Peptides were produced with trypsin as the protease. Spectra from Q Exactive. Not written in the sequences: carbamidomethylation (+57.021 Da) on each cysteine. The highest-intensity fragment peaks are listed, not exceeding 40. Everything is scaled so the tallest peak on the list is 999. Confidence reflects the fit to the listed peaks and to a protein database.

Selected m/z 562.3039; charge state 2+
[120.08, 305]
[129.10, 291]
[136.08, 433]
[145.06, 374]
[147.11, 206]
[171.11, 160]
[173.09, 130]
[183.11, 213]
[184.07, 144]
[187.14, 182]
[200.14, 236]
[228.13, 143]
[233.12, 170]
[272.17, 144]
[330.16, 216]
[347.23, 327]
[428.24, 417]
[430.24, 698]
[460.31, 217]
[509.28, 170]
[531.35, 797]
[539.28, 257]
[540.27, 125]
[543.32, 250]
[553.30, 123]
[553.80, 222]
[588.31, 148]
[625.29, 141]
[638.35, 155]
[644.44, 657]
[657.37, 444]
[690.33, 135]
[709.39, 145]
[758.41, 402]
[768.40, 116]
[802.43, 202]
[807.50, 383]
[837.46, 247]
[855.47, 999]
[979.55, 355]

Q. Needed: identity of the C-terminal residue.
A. Residue: lysine (K).

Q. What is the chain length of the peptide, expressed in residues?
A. Length: 11 residues.

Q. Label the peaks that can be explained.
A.
  129.10 y1-H2O
  136.08 Imm-Y
  145.06 b2
  147.11 y1
  184.07 b3-H2O
  347.23 y3
  460.31 y4
  531.35 y5
  553.30 precursor-H2O++
  644.44 y6
  807.50 y7
  979.55 y9

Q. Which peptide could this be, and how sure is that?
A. {"GSGDYIALSLK": "99%"}
Probable co-eluting peptide: QVTLDVATPTNLGTPR, charge 3, m/z 561.64; its peaks: b2 228.13, y4 430.24, y5 543.32, y6 657.37, y7 758.41, y8 855.47